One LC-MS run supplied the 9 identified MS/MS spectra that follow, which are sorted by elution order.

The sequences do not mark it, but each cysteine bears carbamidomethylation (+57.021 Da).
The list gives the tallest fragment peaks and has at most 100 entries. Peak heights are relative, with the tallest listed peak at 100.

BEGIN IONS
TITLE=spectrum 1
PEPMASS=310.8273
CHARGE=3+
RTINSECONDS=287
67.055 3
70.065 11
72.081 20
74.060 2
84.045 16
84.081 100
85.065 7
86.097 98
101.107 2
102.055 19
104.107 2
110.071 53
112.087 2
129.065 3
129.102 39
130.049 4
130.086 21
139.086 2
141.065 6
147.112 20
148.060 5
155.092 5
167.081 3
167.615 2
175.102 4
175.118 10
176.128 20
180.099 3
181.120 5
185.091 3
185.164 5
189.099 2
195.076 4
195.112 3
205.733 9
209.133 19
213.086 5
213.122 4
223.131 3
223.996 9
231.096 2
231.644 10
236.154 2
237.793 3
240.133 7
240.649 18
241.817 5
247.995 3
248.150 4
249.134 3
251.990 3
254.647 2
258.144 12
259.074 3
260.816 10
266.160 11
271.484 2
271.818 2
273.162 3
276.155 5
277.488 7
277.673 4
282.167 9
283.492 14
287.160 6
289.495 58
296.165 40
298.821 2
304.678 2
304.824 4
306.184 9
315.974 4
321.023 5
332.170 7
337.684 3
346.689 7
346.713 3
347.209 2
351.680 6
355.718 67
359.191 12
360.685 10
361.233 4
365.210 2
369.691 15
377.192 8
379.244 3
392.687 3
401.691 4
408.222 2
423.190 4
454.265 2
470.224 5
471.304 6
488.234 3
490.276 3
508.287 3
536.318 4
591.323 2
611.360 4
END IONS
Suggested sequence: HKLEM[+15.9949]EK
Posterior probability: 99%
Modifications: oxidation on M5
Chemical formula: C39H67N11O13S
Precursor error: -4.3 ppm
Matched intensity: 50%
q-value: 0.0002
Species: Mus musculus
Labelled peaks: 74.060 is y1++; 84.045 is imm E-H2O; 84.081 is imm K-NH3; 86.097 is imm L/I; 101.107 is imm K; 102.055 is imm E; 110.071 is imm H; 129.102 is y1-H2O; 130.086 is y1-NH3; 147.112 is y1; 181.120 is b3-H2O++; 248.150 is b2-H2O; 249.134 is b2-NH3; 254.647 is b4++; 258.144 is y2-H2O; 266.160 is b2; 276.155 is y2; 289.495 is parent-CH4SO+++; 304.824 is parent-H2O+++; 359.191 is y3-CH4SO; 361.233 is b3-H2O; 379.244 is b3; 392.687 is b6++; 423.190 is y3; 488.234 is y4-CH4SO; 490.276 is b4-H2O; 508.287 is b4; 591.323 is b5-CH4SO

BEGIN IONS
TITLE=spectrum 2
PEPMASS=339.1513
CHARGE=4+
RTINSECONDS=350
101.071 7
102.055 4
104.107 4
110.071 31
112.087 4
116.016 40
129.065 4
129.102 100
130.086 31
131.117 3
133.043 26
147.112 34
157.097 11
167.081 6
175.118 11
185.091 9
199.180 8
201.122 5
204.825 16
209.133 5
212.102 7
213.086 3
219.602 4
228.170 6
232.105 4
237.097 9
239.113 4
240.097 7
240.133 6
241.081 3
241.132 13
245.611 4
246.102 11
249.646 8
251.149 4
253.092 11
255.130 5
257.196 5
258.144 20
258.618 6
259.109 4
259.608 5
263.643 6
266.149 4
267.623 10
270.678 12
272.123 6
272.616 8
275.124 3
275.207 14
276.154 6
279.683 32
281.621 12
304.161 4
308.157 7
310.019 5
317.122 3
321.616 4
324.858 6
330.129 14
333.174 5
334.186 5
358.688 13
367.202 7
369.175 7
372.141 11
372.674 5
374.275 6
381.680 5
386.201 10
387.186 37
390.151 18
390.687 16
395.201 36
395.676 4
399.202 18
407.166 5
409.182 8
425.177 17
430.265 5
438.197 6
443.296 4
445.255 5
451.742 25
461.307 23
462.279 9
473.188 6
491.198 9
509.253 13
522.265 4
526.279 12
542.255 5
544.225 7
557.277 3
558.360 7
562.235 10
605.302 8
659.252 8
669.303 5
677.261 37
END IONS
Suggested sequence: DHHTADLCQEK
Posterior probability: 99%
Modifications: only the fixed ones
Chemical formula: C54H84N18O21S
Precursor error: -1.3 ppm
Matched intensity: 45%
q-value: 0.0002
Species: Mus musculus
Labelled peaks: 101.071 is imm Q; 102.055 is imm E; 110.071 is imm H; 129.102 is y1-H2O; 130.086 is y1-NH3; 133.043 is imm C(cam); 147.112 is y1; 237.097 is b4-H2O++; 246.102 is b4++; 253.092 is b2; 258.144 is y2-H2O; 272.616 is b5-H2O++; 276.154 is y2; 281.621 is b5++; 330.129 is b6-H2O++; 372.141 is b3-H2O; 386.201 is y3-H2O; 387.186 is y3-NH3; 390.151 is b3; 395.676 is b7++; 425.177 is internal HTAD; 473.188 is b4-H2O; 491.198 is b4; 544.225 is b5-H2O; 562.235 is b5; 659.252 is b6-H2O; 677.261 is b6
Another precursor seems to contribute: KM[+15.9949]LHVGDPSVKK/4 at m/z 339.44, with 275.207 is y2; 374.275 is y3; 461.307 is y4; 526.279 is b4; 558.360 is y5

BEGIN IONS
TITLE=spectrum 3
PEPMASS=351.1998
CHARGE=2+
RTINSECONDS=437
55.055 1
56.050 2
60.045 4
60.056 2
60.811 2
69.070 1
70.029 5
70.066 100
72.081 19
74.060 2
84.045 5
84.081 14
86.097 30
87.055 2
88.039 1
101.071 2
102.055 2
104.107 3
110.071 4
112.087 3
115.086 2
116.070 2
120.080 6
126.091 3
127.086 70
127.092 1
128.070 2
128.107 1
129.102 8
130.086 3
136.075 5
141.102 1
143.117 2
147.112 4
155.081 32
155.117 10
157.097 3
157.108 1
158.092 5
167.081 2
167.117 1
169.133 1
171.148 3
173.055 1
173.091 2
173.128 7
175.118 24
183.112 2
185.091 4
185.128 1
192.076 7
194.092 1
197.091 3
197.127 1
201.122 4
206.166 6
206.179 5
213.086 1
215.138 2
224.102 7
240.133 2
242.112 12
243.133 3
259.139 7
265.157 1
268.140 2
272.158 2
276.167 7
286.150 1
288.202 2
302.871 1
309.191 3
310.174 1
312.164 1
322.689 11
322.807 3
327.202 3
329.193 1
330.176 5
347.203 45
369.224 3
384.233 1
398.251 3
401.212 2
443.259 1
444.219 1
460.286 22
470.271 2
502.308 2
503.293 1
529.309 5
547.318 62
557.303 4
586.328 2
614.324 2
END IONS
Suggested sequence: GPSLATR
Posterior probability: 99%
Modifications: none
Chemical formula: C29H52N10O10
Precursor error: -2.5 ppm
Matched intensity: 71%
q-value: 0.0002
Species: Mus musculus
Labelled peaks: 60.045 is imm S; 70.066 is imm P; 74.060 is imm T; 86.097 is imm L/I; 112.087 is imm R-NH3; 127.086 is a2; 155.081 is b2; 157.097 is internal PS-CO; 157.108 is y1-H2O; 158.092 is y1-NH3; 167.081 is internal PS-H2O; 173.091 is internal AT; 173.128 is internal SL-CO; 175.118 is y1; 183.112 is internal SL-H2O; 185.091 is internal PS; 185.128 is internal LA; 201.122 is internal SL; 224.102 is b3-H2O; 242.112 is b3; 259.139 is y2-NH3; 265.157 is y5-H2O++; 272.158 is internal SLA; 276.167 is y2; 322.689 is y6++; 329.193 is y3-H2O; 330.176 is y3-NH3; 347.203 is y3; 443.259 is y4-NH3; 460.286 is y4; 529.309 is y5-H2O; 547.318 is y5

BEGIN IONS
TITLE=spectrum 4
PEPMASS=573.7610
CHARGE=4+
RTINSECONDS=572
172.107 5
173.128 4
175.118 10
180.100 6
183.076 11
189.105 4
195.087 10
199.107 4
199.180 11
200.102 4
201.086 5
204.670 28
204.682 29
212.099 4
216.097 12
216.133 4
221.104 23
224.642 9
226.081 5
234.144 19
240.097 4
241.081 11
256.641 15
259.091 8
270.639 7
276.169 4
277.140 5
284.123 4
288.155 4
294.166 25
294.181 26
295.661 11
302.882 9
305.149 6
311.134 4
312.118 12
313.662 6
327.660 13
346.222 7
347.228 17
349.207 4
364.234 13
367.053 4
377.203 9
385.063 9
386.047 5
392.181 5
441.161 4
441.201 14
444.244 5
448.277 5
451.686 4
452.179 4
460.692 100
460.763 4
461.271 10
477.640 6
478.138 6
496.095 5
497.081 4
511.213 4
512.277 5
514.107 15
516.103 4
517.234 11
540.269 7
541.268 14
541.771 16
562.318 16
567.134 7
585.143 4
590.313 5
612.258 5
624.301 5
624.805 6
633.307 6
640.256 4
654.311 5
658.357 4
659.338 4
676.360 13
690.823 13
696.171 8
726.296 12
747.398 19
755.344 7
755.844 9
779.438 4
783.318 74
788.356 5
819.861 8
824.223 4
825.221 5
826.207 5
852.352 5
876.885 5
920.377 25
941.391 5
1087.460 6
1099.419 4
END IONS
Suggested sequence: RHM[+15.9949]VNEEDENQDRETVFK
Posterior probability: 99%
Modifications: oxidation on M3
Chemical formula: C93H146N30O36S
Precursor error: -3.8 ppm
Matched intensity: 22%
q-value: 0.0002
Species: Mus musculus
Labelled peaks: 212.099 is b3-H2O++; 221.104 is b3++; 270.639 is b4++; 276.169 is y2-H2O; 277.140 is b2-NH3; 294.166 is b2; 294.181 is y2; 327.660 is b5++; 377.203 is b3-CH4SO; 392.181 is b6++; 441.201 is b3; 512.277 is a4; 540.269 is b4; 590.313 is b5-CH4SO; 624.301 is y10-H2O++; 624.805 is y10-H2O++ isotope; 633.307 is y10++; 654.311 is b5; 690.823 is y11++; 755.344 is y12++; 755.844 is y12++ isotope; 779.438 is y6; 819.861 is y13++; 876.885 is y14++; 941.391 is b15-H2O++

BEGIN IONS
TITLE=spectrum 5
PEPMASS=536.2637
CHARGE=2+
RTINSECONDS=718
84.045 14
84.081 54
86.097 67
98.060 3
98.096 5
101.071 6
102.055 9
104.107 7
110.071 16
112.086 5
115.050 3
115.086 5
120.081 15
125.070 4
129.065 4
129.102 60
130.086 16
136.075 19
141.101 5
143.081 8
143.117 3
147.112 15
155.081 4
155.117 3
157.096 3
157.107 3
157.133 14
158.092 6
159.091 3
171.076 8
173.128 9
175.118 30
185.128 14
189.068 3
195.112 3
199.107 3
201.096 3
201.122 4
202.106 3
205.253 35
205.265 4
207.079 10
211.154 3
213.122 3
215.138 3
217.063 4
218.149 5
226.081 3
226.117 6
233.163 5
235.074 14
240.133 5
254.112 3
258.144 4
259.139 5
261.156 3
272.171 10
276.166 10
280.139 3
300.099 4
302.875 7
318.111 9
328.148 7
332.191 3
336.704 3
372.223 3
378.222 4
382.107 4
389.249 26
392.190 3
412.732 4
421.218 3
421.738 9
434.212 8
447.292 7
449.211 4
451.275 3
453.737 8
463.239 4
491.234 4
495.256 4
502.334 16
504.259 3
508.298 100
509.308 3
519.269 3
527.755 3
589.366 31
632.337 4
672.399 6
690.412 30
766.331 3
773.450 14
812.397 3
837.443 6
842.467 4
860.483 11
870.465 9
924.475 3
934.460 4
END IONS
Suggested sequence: M[+15.9949]SM[+15.9949]TSILTR
Posterior probability: 99%
Modifications: oxidation on M1 and oxidation on M3
Chemical formula: C42H78N12O16S2
Precursor error: +2.6 ppm
Matched intensity: 34%
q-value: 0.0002
Species: Mus musculus
Labelled peaks: 86.097 is imm L/I; 112.086 is imm R-NH3; 157.107 is y1-H2O; 158.092 is y1-NH3; 171.076 is b2-CH4SO; 175.118 is y1; 207.079 is a2; 217.063 is b2-H2O; 235.074 is b2; 259.139 is y2-NH3; 276.166 is y2; 318.111 is b3-CH4SO; 336.704 is y6-H2O++; 372.223 is y3-NH3; 382.107 is b3; 389.249 is y3; 453.737 is y8-H2O++; 502.334 is y4; 504.259 is parent-CH4SO++; 589.366 is y5; 672.399 is y6-H2O; 690.412 is y6; 773.450 is y7-CH4SO; 837.443 is y7; 860.483 is y8-CH4SO; 924.475 is y8

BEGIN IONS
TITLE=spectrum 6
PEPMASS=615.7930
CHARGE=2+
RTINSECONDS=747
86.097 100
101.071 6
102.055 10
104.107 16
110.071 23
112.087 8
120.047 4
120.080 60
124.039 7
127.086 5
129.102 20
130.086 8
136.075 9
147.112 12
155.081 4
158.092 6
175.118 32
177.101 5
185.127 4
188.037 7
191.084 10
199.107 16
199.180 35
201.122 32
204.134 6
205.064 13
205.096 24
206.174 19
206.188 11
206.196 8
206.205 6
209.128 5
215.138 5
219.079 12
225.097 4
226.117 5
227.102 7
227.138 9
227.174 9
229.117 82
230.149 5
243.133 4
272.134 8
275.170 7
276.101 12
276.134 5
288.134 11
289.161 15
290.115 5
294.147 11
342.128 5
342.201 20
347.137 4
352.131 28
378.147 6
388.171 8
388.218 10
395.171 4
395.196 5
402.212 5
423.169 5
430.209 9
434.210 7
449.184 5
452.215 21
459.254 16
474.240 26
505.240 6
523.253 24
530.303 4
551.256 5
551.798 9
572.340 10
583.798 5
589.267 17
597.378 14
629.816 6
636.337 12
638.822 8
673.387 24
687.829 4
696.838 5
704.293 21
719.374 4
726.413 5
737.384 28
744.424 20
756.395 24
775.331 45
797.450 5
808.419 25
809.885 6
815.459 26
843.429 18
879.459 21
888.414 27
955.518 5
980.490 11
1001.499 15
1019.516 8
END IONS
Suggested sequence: FGM[+15.9949]AATLAGTM[+15.9949]K
Posterior probability: 99%
Modifications: oxidation on M3 and oxidation on M11
Chemical formula: C52H87N13O17S2
Precursor error: -5.7 ppm
Matched intensity: 43%
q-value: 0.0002
Species: Mus musculus
Labelled peaks: 86.097 is imm L/I; 120.080 is imm F; 129.102 is y1-H2O; 130.086 is y1-NH3; 147.112 is y1; 177.101 is a2; 205.096 is b2; 230.149 is y2-CH4SO; 276.101 is internal GM[+15.9949]A; 276.134 is y2-H2O; 288.134 is b3-CH4SO; 290.115 is internal M[+15.9949]AA; 294.147 is y2; 347.137 is internal GM[+15.9949]AA; 352.131 is b3; 388.218 is y4-CH4SO; 395.171 is a4; 395.196 is y3; 423.169 is b4; 430.209 is b5-CH4SO; 434.210 is y4-H2O; 452.215 is y4; 459.254 is y5-CH4SO; 505.240 is y5-H2O; 523.253 is y5; 572.340 is y6-CH4SO; 583.798 is parent-CH4SO++; 636.337 is y6; 673.387 is y7-CH4SO; 719.374 is y7-H2O; 737.384 is y7; 744.424 is y8-CH4SO; 808.419 is y8; 815.459 is y9-CH4SO; 879.459 is y9; 1019.516 is y11-CH4SO

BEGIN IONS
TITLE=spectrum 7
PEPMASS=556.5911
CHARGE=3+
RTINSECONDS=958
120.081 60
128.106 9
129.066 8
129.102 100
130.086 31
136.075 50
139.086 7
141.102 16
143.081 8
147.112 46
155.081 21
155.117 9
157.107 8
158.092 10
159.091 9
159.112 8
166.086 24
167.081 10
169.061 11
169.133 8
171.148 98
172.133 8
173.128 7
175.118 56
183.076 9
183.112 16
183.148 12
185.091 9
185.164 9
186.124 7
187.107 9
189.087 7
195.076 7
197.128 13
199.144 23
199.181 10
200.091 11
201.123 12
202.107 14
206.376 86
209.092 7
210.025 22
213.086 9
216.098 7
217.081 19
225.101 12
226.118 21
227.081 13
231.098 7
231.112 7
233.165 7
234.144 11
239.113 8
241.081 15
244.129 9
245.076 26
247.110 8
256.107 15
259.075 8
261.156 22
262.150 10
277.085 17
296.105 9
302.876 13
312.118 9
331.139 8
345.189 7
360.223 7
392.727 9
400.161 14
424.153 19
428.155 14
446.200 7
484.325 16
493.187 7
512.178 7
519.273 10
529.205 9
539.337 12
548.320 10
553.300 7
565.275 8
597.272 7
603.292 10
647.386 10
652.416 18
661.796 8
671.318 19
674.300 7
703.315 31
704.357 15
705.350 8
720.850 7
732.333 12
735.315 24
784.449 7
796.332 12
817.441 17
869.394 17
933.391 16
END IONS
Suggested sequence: VVM[+15.9949]EFLHECM[+15.9949]VNK
Posterior probability: 99%
Modifications: oxidation on M3 and oxidation on M10
Chemical formula: C71H114N18O22S3
Precursor error: -0.2 ppm
Matched intensity: 35%
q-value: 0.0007
Labelled peaks: 120.081 is imm F; 129.102 is y1-H2O; 130.086 is y1-NH3; 147.112 is y1; 171.148 is a2; 199.144 is b2; 244.129 is y2-NH3; 261.156 is y2; 360.223 is y3; 424.153 is internal M[+15.9949]EF; 565.275 is y9-CH4SO++; 597.272 is y9++; 603.292 is y5-CH4SO; 661.796 is y10++; 703.315 is y11-CH4SO++; 732.333 is y6-CH4SO; 735.315 is y11++; 796.332 is y6; 869.394 is y7-CH4SO; 933.391 is y7

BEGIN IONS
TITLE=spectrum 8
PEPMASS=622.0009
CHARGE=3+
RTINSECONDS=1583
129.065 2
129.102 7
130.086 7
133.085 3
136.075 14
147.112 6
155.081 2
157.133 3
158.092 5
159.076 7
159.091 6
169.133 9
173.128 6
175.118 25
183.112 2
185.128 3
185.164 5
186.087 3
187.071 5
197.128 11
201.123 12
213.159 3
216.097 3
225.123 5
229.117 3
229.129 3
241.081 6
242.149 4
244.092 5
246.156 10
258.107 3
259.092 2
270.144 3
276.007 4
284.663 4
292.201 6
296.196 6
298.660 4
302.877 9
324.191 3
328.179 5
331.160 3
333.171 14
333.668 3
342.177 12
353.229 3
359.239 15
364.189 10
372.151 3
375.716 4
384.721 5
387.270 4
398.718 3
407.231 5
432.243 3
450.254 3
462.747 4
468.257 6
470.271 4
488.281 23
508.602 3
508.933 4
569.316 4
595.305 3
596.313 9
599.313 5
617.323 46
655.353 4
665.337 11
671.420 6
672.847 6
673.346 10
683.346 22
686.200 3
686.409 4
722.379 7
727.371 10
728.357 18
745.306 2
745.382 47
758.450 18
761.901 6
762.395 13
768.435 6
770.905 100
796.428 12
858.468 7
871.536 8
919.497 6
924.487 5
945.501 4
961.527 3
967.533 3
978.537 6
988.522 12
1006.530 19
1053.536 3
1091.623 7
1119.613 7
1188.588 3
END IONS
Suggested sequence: [-17.0265]-QLVPVRDQSLQEELAR
Posterior probability: 99%
Modifications: cyclisation to pyroglutamate on the N-terminus
Chemical formula: C80H134N24O27
Precursor error: -2.2 ppm
Matched intensity: 67%
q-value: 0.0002
Species: Mus musculus
Labelled peaks: 157.133 is internal LA-CO; 158.092 is y1-NH3; 173.128 is internal SL-CO; 175.118 is y1; 183.112 is internal SL-H2O; 185.128 is internal LA; 185.164 is internal LV-CO; 197.128 is a2; 201.123 is internal SL; 213.159 is internal LV; 216.097 is internal QS; 225.123 is b2; 229.129 is y2-NH3; 241.081 is internal EE-H2O; 242.149 is internal LQ; 244.092 is internal DQ; 246.156 is y2; 258.107 is internal QE; 259.092 is internal EE; 296.196 is a3; 324.191 is b3; 353.229 is internal PVR; 359.239 is y3; 364.189 is y6-H2O++; 468.257 is internal PVRD; 470.271 is y4-H2O; 488.281 is y4; 596.313 is internal PVRDQ; 599.313 is y5-H2O; 617.323 is y5; 672.847 is y11++; 673.346 is y11++ isotope; 683.346 is internal PVRDQS; 722.379 is y12++; 727.371 is y6-H2O; 728.357 is y6-NH3; 745.382 is y6; 761.901 is y13-H2O++; 762.395 is y13-NH3++; 770.905 is y13++; 858.468 is y7; 919.497 is b8; 945.501 is y8; 978.537 is a9; 988.522 is b9-H2O; 1006.530 is b9; 1091.623 is a10; 1119.613 is b10; 1188.588 is y10

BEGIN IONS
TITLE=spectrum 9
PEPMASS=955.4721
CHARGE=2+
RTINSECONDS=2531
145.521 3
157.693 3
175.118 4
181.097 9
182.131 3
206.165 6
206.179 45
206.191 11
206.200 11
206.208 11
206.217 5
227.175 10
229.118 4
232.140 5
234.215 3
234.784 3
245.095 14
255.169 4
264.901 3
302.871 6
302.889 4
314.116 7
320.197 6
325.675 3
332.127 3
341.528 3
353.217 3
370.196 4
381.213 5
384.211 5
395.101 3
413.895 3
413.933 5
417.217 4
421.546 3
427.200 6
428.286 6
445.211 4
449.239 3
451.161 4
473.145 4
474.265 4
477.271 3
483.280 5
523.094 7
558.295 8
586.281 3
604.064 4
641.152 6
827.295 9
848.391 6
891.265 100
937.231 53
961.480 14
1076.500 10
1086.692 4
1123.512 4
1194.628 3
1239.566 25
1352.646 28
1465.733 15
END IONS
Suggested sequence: M[+15.9949]PSLIIYDIMNELEGR
Posterior probability: 99%
Modifications: oxidation on M1
Chemical formula: C83H136N20O27S2
Precursor error: -1.5 ppm
Matched intensity: 31%
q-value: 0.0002
Species: Mus musculus
Labelled peaks: 175.118 is y1; 181.097 is b2-CH4SO; 232.140 is y2; 245.095 is b2; 314.116 is b3-H2O; 332.127 is b3; 381.213 is b4-CH4SO; 417.217 is a4; 427.200 is b4-H2O; 445.211 is b4; 474.265 is y4; 558.295 is b5; 586.281 is y5-NH3; 848.391 is y7; 961.480 is y8; 1076.500 is y9; 1239.566 is y10; 1352.646 is y11; 1465.733 is y12

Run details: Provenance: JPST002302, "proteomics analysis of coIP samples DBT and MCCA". Organism of origin: Mus musculus. The sample: genotype: wild type; treatment: anti-MCCA antibody pull-down. The sample was digested using trypsin. The instrument in this experiment was Q Exactive; ions were fragmented by HCD.